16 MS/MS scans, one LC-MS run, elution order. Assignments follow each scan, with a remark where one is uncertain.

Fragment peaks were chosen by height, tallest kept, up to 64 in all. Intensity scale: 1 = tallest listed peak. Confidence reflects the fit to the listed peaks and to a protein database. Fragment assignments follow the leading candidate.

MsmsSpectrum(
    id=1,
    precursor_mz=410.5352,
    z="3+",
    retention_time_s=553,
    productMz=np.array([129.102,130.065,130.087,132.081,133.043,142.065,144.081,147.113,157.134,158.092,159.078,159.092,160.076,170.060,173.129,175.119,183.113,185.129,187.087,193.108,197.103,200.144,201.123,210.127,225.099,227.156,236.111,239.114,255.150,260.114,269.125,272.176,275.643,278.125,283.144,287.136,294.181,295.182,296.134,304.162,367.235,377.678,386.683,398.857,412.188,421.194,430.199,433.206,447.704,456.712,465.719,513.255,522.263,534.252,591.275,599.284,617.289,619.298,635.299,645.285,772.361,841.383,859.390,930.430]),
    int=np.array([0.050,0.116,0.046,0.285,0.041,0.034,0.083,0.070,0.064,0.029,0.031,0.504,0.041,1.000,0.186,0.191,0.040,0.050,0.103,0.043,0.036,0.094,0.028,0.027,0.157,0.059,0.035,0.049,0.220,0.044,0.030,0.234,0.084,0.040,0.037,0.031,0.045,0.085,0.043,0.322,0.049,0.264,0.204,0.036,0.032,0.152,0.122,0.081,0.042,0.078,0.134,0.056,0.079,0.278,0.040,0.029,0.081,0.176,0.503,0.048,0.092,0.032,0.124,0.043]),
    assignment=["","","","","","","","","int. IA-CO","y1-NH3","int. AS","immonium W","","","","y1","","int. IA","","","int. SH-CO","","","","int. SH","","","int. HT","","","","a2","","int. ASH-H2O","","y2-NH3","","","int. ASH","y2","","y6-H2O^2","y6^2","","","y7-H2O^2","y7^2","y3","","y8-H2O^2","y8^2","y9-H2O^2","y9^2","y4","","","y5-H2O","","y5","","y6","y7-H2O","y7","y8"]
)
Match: WIASHTTEER (confidence 99%)
Elemental formula: C53H80N16O18 | Precursor error: +0.1 ppm | Matched intensity: 55% | Bond coverage: 9 of 9 | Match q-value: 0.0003 | Measured neutral mass: 1228.584 Da

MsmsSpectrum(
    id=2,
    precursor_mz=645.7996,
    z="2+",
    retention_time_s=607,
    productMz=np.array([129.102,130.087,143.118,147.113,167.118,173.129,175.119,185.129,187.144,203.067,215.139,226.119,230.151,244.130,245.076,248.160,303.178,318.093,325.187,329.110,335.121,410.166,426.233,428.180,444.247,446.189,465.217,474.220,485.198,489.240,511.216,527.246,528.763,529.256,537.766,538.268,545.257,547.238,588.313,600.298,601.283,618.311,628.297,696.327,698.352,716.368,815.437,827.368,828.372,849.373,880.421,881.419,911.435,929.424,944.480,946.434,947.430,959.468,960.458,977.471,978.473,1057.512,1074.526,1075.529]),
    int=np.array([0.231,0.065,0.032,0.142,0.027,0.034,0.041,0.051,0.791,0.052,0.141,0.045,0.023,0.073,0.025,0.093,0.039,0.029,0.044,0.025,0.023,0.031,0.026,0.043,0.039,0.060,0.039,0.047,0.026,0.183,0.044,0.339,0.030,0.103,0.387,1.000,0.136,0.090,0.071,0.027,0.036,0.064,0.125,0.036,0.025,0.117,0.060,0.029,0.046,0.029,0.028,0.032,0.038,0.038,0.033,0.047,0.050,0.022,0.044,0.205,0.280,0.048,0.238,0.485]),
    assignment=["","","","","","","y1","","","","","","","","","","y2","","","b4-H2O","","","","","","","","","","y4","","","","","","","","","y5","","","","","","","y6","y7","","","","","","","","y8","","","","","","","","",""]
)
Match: SGSDEVQVGQ[+0.9840]QR (confidence 80%) / SGSDEVQVGQQ[+0.9840]R (confidence 5%)
From protein: Complement C3 (C3, P01024) | Location: 1571-1582 | Measured neutral mass: 1289.585 Da

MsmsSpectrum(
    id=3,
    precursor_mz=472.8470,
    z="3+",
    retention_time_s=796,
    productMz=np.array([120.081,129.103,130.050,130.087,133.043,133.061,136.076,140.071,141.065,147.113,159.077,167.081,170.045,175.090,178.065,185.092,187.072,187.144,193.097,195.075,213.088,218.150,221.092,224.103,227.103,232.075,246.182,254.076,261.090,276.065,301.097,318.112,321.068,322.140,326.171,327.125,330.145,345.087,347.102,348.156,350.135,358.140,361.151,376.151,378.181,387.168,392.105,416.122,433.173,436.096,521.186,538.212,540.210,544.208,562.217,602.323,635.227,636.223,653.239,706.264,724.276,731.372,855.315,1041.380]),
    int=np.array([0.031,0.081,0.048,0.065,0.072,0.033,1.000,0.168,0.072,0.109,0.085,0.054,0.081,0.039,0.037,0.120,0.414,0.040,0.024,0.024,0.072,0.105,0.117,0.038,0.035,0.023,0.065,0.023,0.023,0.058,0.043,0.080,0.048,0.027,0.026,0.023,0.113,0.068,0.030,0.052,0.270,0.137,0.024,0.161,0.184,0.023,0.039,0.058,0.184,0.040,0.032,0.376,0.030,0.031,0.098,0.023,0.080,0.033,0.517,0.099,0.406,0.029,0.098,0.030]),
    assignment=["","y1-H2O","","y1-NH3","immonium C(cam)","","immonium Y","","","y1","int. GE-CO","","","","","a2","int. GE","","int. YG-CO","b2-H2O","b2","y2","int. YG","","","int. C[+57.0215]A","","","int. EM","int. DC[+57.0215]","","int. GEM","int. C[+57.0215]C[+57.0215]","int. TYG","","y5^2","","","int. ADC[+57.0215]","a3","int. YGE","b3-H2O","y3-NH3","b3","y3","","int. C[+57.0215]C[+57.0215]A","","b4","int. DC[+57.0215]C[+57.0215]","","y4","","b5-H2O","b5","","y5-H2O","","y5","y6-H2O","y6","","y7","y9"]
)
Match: [-18.0106]-ETYGEMADC[+57.0215]C[+57.0215]AK (confidence 75%)
Measured neutral mass: 1415.519 Da

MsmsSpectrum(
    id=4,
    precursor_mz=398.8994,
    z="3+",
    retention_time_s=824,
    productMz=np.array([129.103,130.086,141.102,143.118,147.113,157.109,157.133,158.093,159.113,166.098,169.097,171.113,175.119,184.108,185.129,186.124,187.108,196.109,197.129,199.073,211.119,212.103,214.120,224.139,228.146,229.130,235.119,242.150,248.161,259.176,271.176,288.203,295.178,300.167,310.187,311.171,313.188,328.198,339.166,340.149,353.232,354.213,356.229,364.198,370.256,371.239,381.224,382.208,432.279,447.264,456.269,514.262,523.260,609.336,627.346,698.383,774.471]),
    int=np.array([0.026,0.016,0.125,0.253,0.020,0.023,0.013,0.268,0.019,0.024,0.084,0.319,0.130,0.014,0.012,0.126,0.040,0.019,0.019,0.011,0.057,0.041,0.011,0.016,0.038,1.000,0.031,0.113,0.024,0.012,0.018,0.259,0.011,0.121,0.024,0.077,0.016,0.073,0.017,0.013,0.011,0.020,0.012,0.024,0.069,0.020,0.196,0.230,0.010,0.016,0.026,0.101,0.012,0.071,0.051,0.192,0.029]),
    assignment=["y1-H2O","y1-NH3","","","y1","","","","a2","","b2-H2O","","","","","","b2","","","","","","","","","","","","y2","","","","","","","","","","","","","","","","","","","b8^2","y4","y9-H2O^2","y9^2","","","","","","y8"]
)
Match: VSPHSGVVALTK (confidence 75%)
Measured neutral mass: 1193.676 Da

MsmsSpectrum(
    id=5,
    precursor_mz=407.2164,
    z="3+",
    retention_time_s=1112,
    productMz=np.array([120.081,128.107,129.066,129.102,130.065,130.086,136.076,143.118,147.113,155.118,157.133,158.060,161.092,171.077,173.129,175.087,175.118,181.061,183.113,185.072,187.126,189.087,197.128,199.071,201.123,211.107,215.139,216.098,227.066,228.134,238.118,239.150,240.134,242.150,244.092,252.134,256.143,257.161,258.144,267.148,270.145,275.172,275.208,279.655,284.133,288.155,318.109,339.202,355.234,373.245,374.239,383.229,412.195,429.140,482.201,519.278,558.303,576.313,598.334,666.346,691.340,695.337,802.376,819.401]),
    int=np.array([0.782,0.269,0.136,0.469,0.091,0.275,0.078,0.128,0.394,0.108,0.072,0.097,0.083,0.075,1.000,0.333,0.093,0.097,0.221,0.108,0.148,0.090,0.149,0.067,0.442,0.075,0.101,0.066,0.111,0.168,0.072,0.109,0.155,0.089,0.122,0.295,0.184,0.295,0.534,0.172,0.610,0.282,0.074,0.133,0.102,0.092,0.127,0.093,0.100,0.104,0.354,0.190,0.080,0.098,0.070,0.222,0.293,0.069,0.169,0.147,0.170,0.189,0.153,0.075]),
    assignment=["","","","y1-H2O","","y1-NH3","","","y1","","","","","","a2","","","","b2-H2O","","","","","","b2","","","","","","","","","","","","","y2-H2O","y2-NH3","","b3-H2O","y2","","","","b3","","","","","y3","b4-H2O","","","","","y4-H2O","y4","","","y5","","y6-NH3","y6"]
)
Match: VTSIQDW[+15.9949]VQK (confidence 90%)
Elemental formula: C54H86N14O18 | Precursor error: +2.4 ppm | Matched intensity: 48% | Bond coverage: 8 of 9 | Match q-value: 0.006 | From protein: Haptoglobin (HP, P00738) | Location: 392-401 | Measured neutral mass: 1218.627 Da

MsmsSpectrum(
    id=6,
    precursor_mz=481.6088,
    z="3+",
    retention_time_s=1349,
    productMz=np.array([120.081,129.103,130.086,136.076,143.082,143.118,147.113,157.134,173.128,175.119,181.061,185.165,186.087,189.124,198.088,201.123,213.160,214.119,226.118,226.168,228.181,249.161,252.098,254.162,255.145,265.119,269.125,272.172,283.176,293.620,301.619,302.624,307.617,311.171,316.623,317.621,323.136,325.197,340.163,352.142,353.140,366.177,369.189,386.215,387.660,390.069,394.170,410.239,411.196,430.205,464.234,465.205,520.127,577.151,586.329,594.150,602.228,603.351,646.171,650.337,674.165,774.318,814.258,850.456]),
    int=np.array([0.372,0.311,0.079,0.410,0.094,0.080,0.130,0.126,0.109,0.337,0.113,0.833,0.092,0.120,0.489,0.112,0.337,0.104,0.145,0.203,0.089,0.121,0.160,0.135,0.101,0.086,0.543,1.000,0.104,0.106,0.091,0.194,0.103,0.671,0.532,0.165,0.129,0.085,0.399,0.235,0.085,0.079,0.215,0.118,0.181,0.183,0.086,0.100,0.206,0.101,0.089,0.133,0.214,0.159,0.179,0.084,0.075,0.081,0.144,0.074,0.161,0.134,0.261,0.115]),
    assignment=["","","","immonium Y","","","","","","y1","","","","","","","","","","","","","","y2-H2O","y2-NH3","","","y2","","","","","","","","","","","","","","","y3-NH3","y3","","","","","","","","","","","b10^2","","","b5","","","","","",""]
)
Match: KPYITINNLNPR (confidence 60%)
Measured neutral mass: 1441.805 Da

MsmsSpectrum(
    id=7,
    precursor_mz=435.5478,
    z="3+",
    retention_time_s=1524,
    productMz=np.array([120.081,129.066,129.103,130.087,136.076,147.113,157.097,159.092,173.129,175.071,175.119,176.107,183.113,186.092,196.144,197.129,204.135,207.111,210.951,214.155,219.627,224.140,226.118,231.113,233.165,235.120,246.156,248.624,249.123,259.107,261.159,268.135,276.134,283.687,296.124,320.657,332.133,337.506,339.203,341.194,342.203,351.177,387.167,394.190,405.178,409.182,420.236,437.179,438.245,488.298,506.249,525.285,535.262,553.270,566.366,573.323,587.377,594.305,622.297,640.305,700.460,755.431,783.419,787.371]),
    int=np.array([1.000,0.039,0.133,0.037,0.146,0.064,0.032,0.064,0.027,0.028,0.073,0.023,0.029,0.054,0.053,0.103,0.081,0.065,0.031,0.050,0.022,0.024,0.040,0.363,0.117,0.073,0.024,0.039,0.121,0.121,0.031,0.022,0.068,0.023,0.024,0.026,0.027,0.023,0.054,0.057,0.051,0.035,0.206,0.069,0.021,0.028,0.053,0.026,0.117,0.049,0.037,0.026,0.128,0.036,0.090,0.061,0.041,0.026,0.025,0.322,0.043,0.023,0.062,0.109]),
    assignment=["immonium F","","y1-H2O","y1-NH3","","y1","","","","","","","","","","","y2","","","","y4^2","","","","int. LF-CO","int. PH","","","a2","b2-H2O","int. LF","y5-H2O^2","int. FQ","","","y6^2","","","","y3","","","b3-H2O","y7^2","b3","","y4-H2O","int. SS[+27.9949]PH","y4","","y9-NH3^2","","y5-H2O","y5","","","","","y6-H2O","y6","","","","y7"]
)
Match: EFQLFSS[+27.9949]PHGK (confidence 80%) / EFQLFS[+27.9949]SPHGK (confidence 5%)
From protein: Serotransferrin (TF, P02787) | Location: 300-310 | Measured neutral mass: 1303.622 Da

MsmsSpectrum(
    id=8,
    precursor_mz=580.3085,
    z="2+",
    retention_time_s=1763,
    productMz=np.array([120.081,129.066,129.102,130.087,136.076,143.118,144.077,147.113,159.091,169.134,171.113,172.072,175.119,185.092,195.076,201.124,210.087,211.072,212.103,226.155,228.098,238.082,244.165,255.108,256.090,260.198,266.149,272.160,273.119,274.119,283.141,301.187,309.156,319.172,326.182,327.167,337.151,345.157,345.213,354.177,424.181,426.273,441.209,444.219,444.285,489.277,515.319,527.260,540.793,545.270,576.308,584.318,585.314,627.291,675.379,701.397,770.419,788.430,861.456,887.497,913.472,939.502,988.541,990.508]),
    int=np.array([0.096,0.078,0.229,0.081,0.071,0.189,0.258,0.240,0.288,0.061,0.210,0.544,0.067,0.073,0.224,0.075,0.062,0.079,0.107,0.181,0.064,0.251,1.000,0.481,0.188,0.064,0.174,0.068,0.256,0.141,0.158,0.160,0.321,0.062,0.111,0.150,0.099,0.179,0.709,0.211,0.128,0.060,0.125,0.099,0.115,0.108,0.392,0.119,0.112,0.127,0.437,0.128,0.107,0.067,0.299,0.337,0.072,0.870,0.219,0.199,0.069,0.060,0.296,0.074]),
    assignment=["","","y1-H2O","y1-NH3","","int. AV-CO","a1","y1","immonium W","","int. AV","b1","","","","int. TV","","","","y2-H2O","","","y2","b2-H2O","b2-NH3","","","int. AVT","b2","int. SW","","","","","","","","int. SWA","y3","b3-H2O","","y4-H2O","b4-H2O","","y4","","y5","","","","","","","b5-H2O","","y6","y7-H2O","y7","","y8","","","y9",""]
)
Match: [+43.0058]-QTVSWAVTPK (confidence 90%)
Elemental formula: C52H82N14O16 | Precursor error: -0.8 ppm | Matched intensity: 64% | Bond coverage: 9 of 9 | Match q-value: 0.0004 | Measured neutral mass: 1158.602 Da

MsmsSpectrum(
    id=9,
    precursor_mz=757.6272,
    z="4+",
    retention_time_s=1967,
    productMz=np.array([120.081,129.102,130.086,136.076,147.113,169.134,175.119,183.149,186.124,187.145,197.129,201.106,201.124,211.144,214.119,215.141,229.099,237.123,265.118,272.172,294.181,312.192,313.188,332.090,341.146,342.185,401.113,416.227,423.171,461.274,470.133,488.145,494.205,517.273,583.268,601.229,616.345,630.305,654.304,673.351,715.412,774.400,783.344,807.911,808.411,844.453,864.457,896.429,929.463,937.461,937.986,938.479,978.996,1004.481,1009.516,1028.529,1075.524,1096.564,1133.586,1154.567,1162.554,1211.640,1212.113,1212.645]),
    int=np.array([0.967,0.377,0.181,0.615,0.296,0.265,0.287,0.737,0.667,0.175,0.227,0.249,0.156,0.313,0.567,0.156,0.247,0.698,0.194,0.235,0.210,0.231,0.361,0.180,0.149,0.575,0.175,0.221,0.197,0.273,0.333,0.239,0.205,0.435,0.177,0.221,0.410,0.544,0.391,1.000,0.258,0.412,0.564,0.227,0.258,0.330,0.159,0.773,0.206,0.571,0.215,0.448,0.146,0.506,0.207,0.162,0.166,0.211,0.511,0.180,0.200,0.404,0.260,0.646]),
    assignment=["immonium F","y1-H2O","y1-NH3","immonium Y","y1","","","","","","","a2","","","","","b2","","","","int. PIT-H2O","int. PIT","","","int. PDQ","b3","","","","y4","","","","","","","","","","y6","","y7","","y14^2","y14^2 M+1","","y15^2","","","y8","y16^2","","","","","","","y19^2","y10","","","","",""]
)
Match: MPITYDN[+0.9840]GFLFIHTDKPVYTPDQSVK (confidence 75%)
Measured neutral mass: 3026.480 Da

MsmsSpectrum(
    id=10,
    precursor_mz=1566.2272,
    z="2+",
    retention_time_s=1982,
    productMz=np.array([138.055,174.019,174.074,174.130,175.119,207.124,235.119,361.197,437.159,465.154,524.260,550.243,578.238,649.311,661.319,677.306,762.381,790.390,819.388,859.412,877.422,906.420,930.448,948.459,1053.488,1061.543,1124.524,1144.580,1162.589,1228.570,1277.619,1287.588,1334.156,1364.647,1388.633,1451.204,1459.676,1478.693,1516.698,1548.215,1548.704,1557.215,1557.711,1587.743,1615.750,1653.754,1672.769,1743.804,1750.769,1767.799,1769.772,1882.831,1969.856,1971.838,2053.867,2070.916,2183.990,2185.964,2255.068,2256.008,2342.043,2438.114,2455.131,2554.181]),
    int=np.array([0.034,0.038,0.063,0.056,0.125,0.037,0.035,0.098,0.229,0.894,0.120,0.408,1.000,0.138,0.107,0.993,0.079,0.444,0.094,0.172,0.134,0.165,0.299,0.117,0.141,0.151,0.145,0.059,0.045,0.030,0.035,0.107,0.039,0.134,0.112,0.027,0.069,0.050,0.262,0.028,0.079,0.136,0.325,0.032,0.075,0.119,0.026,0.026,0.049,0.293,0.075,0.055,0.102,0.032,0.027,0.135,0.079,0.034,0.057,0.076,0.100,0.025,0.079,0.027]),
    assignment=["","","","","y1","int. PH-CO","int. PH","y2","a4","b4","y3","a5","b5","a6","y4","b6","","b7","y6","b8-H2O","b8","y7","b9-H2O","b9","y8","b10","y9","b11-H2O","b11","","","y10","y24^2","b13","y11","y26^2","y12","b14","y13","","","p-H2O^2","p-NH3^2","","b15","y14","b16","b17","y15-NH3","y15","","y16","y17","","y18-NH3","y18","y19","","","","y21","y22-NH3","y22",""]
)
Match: C[+39.9949]SPHLVLSALTSDNHGATYAFSGTHYWR (confidence 70%)
Measured neutral mass: 3130.440 Da

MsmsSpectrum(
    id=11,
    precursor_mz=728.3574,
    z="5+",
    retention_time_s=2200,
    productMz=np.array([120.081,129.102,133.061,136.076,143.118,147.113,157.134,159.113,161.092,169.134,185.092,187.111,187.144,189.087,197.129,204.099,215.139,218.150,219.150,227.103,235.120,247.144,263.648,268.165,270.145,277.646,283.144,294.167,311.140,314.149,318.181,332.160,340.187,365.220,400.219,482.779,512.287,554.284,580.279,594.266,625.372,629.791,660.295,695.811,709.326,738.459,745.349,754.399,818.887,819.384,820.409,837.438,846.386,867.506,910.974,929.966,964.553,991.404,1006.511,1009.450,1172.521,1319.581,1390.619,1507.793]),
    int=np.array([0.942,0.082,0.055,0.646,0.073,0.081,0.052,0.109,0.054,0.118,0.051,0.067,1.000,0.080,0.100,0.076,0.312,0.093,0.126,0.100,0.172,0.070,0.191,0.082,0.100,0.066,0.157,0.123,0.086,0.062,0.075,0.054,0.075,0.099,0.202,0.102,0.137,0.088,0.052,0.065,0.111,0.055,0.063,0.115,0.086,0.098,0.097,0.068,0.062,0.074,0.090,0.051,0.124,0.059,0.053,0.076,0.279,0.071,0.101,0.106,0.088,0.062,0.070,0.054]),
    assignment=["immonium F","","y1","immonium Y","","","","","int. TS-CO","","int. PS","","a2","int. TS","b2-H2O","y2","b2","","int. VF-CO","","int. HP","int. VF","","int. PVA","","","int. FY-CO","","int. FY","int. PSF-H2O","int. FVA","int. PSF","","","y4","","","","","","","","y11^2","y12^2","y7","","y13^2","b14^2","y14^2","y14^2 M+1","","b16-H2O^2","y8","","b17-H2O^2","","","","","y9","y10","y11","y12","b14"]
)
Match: TLTSVSVFVDHHLAPSFYFVAFYYHGDHPVAN (confidence 90%)
Elemental formula: C174H237N41O46 | Precursor error: +1.1 ppm | Matched intensity: 66% | Bond coverage: 13 of 31 | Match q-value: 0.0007 | Measured neutral mass: 3636.751 Da

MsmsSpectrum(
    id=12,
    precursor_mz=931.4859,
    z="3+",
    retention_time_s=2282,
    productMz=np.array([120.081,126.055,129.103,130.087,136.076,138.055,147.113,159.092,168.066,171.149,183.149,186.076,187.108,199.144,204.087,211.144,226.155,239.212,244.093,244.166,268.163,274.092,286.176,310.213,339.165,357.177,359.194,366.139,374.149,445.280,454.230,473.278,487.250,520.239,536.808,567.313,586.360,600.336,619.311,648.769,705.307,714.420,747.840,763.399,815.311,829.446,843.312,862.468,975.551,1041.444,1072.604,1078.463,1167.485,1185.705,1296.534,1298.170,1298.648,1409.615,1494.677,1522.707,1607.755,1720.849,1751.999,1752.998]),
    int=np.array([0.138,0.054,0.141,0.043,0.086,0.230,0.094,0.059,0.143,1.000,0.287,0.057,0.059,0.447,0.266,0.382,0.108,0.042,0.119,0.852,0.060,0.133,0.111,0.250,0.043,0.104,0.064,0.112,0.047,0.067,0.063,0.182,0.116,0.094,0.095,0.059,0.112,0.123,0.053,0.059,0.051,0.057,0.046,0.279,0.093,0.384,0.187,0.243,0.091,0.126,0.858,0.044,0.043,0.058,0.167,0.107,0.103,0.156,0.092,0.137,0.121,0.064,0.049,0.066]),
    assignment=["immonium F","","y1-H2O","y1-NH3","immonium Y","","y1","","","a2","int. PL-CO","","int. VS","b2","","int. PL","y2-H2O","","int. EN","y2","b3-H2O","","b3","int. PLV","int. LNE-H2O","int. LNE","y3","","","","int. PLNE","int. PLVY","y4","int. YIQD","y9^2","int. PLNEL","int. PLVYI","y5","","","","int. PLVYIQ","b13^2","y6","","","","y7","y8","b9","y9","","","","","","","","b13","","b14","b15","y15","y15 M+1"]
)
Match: VVSMD[-18.0106]ENFHPLNELIPLVYIQDPK (confidence 60%) / VVSMDE[-18.0106]NFHPLNELIPLVYIQDPK (confidence 20%)
From protein: Alpha-2-macroglobulin (A2M, P01023) | Location: 148-171 | Measured neutral mass: 2791.436 Da

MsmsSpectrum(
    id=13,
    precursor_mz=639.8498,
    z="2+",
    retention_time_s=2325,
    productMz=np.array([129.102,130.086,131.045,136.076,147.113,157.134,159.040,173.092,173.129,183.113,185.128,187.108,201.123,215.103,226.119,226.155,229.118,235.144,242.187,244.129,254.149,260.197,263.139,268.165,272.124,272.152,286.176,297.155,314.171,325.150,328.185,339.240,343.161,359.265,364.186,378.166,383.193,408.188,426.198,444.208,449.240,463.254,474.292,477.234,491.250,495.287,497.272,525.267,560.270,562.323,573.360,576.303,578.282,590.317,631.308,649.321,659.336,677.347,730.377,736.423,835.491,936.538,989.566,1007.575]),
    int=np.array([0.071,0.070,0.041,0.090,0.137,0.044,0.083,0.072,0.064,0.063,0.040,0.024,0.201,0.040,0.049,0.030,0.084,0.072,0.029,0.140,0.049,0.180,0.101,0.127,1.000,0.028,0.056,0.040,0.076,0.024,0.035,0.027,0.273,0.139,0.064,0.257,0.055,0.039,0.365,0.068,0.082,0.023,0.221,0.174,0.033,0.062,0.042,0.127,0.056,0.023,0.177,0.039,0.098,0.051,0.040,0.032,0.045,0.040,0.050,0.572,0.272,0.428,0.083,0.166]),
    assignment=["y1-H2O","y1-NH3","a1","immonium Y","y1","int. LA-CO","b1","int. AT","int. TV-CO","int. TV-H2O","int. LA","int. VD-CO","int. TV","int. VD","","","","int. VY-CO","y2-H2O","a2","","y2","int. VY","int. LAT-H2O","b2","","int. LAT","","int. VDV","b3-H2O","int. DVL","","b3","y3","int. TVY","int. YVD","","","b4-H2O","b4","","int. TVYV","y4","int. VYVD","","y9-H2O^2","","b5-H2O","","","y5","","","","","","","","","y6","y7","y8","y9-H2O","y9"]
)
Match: [+43.0058]-DLATVYVDVLK (confidence 90%)
Elemental formula: C58H95N13O19 | Precursor error: -1.3 ppm | Matched intensity: 86% | Bond coverage: 10 of 10 | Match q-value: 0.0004 | From protein: Apolipoprotein A-I (APOA1, P02647) | Location: 37-47 | Measured neutral mass: 1277.685 Da

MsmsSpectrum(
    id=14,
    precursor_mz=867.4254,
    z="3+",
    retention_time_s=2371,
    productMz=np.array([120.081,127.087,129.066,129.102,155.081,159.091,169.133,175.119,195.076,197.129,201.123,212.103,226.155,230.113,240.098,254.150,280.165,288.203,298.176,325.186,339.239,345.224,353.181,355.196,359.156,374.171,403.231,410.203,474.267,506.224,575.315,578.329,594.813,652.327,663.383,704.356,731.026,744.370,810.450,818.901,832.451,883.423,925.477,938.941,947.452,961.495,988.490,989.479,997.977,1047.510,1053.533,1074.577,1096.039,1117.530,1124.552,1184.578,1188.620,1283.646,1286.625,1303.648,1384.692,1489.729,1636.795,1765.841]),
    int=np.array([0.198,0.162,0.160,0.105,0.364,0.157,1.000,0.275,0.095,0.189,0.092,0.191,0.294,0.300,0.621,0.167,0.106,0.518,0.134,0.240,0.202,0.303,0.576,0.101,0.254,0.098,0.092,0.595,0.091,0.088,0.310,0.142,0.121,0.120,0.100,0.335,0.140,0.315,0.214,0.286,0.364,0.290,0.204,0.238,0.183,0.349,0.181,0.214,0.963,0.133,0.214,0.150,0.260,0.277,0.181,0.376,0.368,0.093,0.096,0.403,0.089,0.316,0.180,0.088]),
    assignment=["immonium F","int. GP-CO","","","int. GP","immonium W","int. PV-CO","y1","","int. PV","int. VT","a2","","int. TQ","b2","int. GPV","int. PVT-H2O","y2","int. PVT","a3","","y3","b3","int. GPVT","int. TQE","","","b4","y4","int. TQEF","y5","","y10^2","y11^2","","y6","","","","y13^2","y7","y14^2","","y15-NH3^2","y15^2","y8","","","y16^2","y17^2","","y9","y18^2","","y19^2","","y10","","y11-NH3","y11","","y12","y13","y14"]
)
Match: [-18.0106]-EQLGPVTQEFWDNLEKETEGLR (confidence 75%)
Measured neutral mass: 2599.254 Da

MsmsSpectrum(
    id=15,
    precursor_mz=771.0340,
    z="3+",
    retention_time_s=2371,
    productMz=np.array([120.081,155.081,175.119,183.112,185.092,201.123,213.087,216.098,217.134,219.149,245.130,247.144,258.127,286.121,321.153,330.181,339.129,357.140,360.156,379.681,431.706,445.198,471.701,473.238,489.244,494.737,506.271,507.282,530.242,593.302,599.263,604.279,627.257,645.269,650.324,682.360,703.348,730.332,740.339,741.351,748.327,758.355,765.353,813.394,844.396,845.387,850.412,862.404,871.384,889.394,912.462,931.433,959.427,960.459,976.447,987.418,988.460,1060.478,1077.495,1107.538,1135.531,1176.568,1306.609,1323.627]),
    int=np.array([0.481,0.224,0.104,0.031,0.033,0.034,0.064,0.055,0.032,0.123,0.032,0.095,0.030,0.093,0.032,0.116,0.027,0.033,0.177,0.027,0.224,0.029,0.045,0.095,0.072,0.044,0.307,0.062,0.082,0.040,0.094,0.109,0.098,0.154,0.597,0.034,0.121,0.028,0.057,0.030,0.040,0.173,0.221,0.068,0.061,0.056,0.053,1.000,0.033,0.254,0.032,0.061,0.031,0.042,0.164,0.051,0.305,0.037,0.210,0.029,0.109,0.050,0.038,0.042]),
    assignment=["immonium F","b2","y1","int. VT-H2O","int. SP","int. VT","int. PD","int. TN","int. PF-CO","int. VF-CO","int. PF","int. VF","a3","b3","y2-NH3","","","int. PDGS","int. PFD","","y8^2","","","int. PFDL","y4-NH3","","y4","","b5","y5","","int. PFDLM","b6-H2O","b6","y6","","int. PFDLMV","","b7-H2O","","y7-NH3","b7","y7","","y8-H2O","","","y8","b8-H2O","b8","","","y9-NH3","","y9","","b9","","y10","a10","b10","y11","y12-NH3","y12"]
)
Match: PGMPFDLMVFVTNPDGSPAYR (confidence 99%)
Elemental formula: C105H155N25O30S2 | Precursor error: -0.5 ppm | Matched intensity: 87% | Bond coverage: 16 of 20 | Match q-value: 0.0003 | From protein: Complement C3 (C3, P01024) | Location: 366-386 | Measured neutral mass: 2310.080 Da

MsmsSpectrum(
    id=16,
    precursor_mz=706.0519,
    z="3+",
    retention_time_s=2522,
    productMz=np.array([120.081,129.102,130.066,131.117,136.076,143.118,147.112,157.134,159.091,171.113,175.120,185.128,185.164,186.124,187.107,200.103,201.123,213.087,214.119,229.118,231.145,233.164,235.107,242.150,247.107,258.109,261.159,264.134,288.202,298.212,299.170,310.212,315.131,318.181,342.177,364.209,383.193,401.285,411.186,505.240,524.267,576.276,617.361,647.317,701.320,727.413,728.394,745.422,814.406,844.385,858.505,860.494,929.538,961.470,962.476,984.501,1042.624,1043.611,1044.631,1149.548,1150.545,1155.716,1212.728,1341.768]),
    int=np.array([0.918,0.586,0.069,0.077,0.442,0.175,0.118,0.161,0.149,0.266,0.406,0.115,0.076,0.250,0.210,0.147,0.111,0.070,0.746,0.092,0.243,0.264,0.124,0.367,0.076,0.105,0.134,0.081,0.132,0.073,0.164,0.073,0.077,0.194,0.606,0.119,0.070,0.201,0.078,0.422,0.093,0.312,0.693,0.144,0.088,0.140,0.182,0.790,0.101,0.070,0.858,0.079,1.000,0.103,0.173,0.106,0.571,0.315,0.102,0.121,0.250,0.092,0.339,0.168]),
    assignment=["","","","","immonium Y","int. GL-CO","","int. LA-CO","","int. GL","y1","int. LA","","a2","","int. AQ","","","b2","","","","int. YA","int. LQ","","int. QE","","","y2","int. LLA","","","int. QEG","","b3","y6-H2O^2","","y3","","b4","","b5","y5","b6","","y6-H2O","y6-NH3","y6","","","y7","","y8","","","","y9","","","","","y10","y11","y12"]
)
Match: [+43.0058]-GLQYAAQEGLLALQSELLR (confidence 90%)
Elemental formula: C93H154N26O30 | Precursor error: +0.7 ppm | Matched intensity: 65% | Bond coverage: 16 of 18 | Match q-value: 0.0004 | From protein: Lipopolysaccharide-binding protein (LBP, P18428) | Location: 38-56 | Measured neutral mass: 2115.134 Da

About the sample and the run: The sample was prepared from Homo sapiens. Serum diluted in 8 M urea, reduced (DTT), alkylated (IAA), trypsin digested, SepPak desalted; 500 ng on EASY-nLC 1200 with 40 cm C18 column, Q Exactive HF, data-dependent top-15 HCD. Recorded for this sample: material: serum; clinical group: HLA-conferred type 1 diabetes risk; time: time of delivery. The sample was digested using trypsin. Recorded with HCD fragmentation (instrument: Q Exactive HF).